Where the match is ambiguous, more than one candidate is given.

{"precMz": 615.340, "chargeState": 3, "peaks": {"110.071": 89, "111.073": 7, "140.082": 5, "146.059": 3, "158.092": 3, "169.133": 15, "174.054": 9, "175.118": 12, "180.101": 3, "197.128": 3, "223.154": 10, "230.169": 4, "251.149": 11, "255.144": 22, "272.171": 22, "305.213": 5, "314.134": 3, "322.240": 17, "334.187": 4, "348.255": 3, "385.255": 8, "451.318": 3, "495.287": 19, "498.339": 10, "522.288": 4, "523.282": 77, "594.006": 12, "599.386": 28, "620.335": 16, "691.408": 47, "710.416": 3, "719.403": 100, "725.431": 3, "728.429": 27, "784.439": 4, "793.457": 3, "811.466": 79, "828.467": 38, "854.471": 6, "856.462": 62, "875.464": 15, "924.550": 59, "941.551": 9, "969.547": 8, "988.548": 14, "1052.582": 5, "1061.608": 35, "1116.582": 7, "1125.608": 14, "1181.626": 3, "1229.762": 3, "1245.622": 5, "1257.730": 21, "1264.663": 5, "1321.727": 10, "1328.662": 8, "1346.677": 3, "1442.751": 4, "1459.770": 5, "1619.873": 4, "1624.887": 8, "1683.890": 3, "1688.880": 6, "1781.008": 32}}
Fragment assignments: H immonium = 110.07, H immonium isotope = 111.07, y1-17 = 158.09, int. PV-28 = 169.13, y1 = 175.12, int. PV = 197.13, int. HL-28 = 223.15, int. HL = 251.15, y2-17 = 255.14, y2 = 272.17, tag ion = 305.21, int. PVH = 334.19, y3 = 385.26, a1 = 495.29, y4 = 498.34, b1 = 523.28, prec-64^3+ = 594.01, y5 = 599.39, b2 = 620.34, a3 = 691.41, y6-18 = 710.42, b3 = 719.40, y6 = 728.43, y7-64 = 811.47, a4 = 828.47, b4 = 856.46, y7 = 875.46, y8-64 = 924.55, a5 = 941.55, b5 = 969.55, y8 = 988.55, b6-64 = 1052.58, y9-64 = 1061.61, b6 = 1116.58, y9 = 1125.61, b7-64 = 1181.63, b7 = 1245.62, y11-64 = 1257.73, y11 = 1321.73, b8-18 = 1328.66, b8 = 1346.68
Sequence: [+304.2071]-W[+31.9898]PVHLM[+15.9949]ETLLPR (90%)
Calculated monoisotopic mass: 1842.9987 Da; Intensity explained: 87%; Backbone bonds with an ion: 11 of 11; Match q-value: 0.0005; Protein: Glycogen phosphorylase, muscle form (Pygm, Q9WUB3); Protein's organism: Mus musculus; Residues whose order the peaks leave open: none

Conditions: The sample was obtained from Mus musculus. Experimental condition: strain: C57BL/6J; genotype: wild type; mixed in run: ages 6, 15, 24 and 30 months. Proteins were proteolysed with trypsin. Instrument of acquisition: Orbitrap Fusion Lumos.